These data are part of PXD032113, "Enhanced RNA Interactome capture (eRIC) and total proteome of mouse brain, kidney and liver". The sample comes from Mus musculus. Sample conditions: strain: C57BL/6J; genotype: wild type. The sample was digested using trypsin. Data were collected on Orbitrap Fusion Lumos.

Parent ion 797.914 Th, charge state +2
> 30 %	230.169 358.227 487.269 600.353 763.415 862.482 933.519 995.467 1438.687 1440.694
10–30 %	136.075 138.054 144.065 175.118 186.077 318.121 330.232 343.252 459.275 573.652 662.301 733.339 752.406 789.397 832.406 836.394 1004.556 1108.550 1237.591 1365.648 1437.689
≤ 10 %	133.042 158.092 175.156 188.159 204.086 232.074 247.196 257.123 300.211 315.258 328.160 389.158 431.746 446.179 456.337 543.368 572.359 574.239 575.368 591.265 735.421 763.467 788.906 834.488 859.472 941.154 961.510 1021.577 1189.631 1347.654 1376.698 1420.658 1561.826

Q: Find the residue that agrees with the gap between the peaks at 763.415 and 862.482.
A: Between the peaks lies a gap of 99.067, matching valine (V), for which the residue mass is 99.068.

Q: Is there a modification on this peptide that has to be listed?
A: Yes, the peptide is modified: a TMT 6/10/11-plex tag on the N-terminus and carbamidomethylation on C11.

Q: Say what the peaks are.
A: 175.118: y1+ +R, 591.265: y5+, 662.301: y6+ +A, 733.339: y7+ +A, 832.406: y8+ +V, 995.467: y9+ +Y, 1108.550: y10+ +L, 1237.591: y11+ +E, 358.227: b1+ +(+229.16)-Q, 487.269: b2+ +E, 600.353: b3+ +L, 763.415: b4+ +Y, 862.482: b5+ +V, 933.519: b6+ +A, 1004.556: b7+ +A, 1189.631: b9+ +QG, 158.092: y1-NH3+, 318.121: y2-NH3+, 389.158: y3-NH3+, 446.179: y4-NH3+, 574.239: y5-NH3+, 330.232: a1+, 459.275: a2+, 572.359: a3+, 735.421: a4+, 834.488: a5+, 788.906: p-H2O++, 789.397: p-NH3++, 232.074: int(AC(+57.02)), 257.123: int(AQG), 328.160: int(AAQG), 133.042: immonium C(cam), 136.075: immonium Y, 230.169: intact tag

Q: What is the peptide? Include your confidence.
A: (+229.16)-QELYVAAQGAC(+57.02)R
Conf.: confident

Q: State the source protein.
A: Agrin (Agrn, A2ASQ1), residues 635 to 646.

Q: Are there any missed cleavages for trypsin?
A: Missed sites: 0.